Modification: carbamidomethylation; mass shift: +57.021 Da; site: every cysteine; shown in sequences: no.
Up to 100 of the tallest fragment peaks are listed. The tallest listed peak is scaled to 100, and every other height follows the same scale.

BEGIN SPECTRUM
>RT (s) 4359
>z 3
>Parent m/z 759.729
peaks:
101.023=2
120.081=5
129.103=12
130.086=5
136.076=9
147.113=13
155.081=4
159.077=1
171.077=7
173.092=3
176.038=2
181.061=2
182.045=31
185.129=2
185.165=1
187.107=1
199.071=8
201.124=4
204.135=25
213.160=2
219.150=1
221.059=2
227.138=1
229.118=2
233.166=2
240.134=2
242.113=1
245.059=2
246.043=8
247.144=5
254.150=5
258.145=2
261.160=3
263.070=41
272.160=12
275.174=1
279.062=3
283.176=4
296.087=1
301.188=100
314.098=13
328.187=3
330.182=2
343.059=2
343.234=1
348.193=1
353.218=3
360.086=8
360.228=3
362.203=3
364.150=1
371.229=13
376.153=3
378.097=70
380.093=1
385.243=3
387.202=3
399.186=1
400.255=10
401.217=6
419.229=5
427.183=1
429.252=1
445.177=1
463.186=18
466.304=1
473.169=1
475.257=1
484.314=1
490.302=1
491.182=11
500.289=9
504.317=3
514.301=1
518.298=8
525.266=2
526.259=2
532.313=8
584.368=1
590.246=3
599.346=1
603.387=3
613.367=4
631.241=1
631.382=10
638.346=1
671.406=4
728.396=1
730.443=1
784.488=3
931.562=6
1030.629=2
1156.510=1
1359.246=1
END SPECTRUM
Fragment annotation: 129.103 = y1-H2O+, 130.086 = y1-NH3+, 136.076 = Y immonium, 147.113 = y1+, 173.092 = y3-NH3++, 258.145 = y2-NH3+, 275.174 = y2+, 343.234 = b3+, 362.203 = y3+, 525.266 = y4+, 638.346 = y5+, 1156.510 = b10+
Candidate: LKTDYDDAYALLASVLYSQK (probable)
Bond coverage: 7 of 19
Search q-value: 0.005
Stretches of unproven order: L1-T3, D4-A10, L11-V15

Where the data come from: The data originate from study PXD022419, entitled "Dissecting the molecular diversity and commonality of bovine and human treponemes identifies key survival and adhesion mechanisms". Digest: trypsin. For these measurements the instrument was Q Exactive.